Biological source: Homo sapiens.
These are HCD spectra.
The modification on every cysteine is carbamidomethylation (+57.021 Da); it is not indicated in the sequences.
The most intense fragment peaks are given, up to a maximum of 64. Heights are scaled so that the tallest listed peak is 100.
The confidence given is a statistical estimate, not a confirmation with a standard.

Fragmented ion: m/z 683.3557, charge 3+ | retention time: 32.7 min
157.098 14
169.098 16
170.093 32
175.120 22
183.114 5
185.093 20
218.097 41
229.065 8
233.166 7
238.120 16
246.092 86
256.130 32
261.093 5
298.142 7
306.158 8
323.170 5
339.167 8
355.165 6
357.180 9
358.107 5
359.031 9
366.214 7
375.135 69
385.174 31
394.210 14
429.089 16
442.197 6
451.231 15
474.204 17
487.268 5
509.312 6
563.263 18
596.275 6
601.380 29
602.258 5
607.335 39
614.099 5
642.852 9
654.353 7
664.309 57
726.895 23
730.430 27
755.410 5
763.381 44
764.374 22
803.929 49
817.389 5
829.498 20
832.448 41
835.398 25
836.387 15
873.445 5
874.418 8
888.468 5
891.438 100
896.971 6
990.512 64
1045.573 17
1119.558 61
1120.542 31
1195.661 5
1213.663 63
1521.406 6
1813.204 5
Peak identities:
- 175.120: y1+
- 601.380: y5+
- 730.430: y6+
- 829.498: y7+
- 1045.573: y9+
- 1213.663: y11+
- 607.335: y11++
- 642.852: y12++
- 726.895: y14++
- 755.410: y15++
- 803.929: y16++
- 832.448: y17++
- 896.971: y18++
- 185.093: b2+
- 256.130: b3+
- 385.174: b4+
- 442.197: b5+
- 596.275: b7+
- 764.374: b9+
- 835.398: b10+
- 1195.661: y11-H2O+
- 888.468: y18-NH3++
- 238.120: b3-H2O+
- 817.389: b10-H2O+
- 157.098: a2+
- 357.180: a4+
- 298.142: internal PAE
- 355.165: internal PAEG
- 394.210: internal PGPAA
Proposed peptide: SPAEGPGPAAPASEVEGQKLR (99%)
Modifications: none; Molecular formula: C87H142N26O31; Precursor error: +5.8 ppm; Protein: C-Jun-amino-terminal kinase-interacting protein 3 (MAPK8IP3, Q9UPT6); Stretches of unproven order: S1-P2, P8-A9, P11-A12, S13-E14, G17-L20